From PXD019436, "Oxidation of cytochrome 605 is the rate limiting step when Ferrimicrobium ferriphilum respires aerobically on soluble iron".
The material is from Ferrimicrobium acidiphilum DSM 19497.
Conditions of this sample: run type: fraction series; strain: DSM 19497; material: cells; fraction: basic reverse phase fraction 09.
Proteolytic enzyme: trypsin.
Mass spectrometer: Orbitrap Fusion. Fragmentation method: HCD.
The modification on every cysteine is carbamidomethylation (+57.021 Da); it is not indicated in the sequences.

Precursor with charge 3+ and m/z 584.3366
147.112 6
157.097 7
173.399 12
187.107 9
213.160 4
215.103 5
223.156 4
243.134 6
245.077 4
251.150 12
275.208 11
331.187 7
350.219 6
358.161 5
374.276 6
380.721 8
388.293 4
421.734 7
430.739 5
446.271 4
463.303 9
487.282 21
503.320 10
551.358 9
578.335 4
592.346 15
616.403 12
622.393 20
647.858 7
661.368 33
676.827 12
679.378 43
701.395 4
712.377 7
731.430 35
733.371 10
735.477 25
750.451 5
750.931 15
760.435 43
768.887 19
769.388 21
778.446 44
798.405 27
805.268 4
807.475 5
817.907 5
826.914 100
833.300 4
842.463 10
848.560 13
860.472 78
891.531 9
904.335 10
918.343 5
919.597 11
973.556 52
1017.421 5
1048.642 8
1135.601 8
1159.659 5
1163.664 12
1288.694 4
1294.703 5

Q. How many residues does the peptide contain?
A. A total of 15 residues.

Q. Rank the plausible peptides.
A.
1) HLVIESVIEDIEVKK - 99%

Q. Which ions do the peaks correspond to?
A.
- y1, 147.112
- internal SV, 187.107
- internal LV, 213.160
- a2, 223.156
- internal IE, 243.134
- internal ED, 245.077
- b2, 251.150
- y2, 275.208
- b6-H2O^2, 331.187
- b3, 350.219
- internal IED, 358.161
- y3, 374.276
- b7-H2O^2, 380.721
- y7-H2O^2, 421.734
- y7^2, 430.739
- b8^2, 446.271
- b4, 463.303
- y8^2, 487.282
- y4, 503.320
- prec-H2O^3, 578.335
- b5, 592.346
- y5, 616.403
- b6-H2O, 661.368
- b6, 679.378
- y12^2, 701.395
- y6, 731.430
- a7, 750.451
- y13^2, 750.931
- b7-H2O, 760.435
- b7, 778.446
- y14^2, 807.475
- y7-H2O, 842.463
- y7, 860.472
- b8, 891.531
- y8, 973.556
- b10, 1135.601
- y10, 1159.659
- y11, 1288.694

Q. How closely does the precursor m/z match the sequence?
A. The calculated m/z equals 584.3365; accordingly, the error equals +0.2 ppm.

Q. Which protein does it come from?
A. 3-hydroxybutyryl-CoA dehydrogenase (fadB22, A0A0D8FUY7), residues 99 to 113.